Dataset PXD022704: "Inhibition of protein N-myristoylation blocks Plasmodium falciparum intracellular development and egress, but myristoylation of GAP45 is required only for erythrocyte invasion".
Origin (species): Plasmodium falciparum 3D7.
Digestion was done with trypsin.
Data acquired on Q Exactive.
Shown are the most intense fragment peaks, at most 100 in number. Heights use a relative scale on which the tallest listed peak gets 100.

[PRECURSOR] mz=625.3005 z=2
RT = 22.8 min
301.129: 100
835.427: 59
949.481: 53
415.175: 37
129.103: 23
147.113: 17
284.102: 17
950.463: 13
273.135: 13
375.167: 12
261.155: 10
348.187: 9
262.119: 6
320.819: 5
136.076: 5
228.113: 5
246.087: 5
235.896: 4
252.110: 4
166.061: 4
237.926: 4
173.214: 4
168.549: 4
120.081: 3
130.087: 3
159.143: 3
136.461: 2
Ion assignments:
y1 +K: 147.113
y2 +N: 261.155
y3 +S: 348.187
y7: 835.427
y8 +N: 949.481
b2 +YH: 301.129
b3 +N: 415.175
y1-H2O: 129.103
y1-NH3: 130.087
a2: 273.135
int(HN): 252.110
int(NPY): 375.167
Imm-Y: 136.076
Putative peptide: YHNPYNISNK (high, 99%)
Matched intensity: 81%
Cleavages seen: 5 of 9
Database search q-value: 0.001
From protein: Cytoadherence linked asexual protein 9 (PF3D7_0935800, Q8I2G2)
Location: 783-792
Species: Plasmodium falciparum
Precursor neutral mass: 1248.586 Da